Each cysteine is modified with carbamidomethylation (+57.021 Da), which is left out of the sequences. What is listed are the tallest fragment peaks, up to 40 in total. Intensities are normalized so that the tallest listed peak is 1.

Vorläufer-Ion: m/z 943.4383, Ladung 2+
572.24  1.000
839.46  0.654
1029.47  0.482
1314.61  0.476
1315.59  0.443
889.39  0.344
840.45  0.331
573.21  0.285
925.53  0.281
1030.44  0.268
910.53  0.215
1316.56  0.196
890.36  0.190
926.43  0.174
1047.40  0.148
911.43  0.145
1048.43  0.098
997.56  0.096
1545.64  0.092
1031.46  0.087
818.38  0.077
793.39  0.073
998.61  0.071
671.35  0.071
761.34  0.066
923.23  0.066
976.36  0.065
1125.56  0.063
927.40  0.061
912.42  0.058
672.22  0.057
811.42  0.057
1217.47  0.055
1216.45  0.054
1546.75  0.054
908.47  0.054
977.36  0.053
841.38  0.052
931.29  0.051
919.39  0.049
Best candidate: [Acetyl]-ATAMDTGAGASAPAVPQGDR - good
Mods: acetylation on the N-terminus
Chemical formula: C76H124N24O30S
Precursor error: -0.8 ppm
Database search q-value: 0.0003
From protein: Protein arginine N-methyltransferase 1 (PRMT1, A8IEF3)
Species: Chlamydomonas reinhardtii
Observed mass: 1884.862 Da
Residues the ladder does not order: A1-A8, P13-A14, P16-R20
Annotated peaks:
572.24  1.000 <y5>
839.46  0.654 <y8>
1029.47  0.482 <b12-H2O>
1314.61  0.476 <b15>
1315.59  0.443 <b15 isotope>
889.39  0.344 <b10>
840.45  0.331 <y8 isotope>
573.21  0.285 <y5 isotope>
925.53  0.281 <unassigned>
1030.44  0.268 <b12-H2O isotope>
910.53  0.215 <y9>
1316.56  0.196 <unassigned>
890.36  0.190 <b10 isotope>
926.43  0.174 <unassigned>
1047.40  0.148 <b12>
911.43  0.145 <y9 isotope>
1048.43  0.098 <b12 isotope>
997.56  0.096 <y10>
1545.64  0.092 <unassigned>
1031.46  0.087 <unassigned>
818.38  0.077 <b9>
793.39  0.073 <unassigned>
998.61  0.071 <y10 isotope>
671.35  0.071 <y6>
761.34  0.066 <b8>
923.23  0.066 <unassigned>
976.36  0.065 <b11>
1125.56  0.063 <y12>
927.40  0.061 <unassigned>
912.42  0.058 <unassigned>
672.22  0.057 <unassigned>
811.42  0.057 <unassigned>
1217.47  0.055 <unassigned>
1216.45  0.054 <unassigned>
1546.75  0.054 <unassigned>
908.47  0.054 <unassigned>
977.36  0.053 <unassigned>
841.38  0.052 <unassigned>
931.29  0.051 <unassigned>
919.39  0.049 <unassigned>

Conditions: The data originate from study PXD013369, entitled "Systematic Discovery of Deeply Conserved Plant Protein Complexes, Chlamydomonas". Origin (species): Chlamydomonas reinhardtii. Sample details: run type: fraction series; material: whole cells; fraction: 50. Protease: trypsin. Peptides were fragmented with CID. Fragment masses are of low resolution, good to about 0.5 m/z.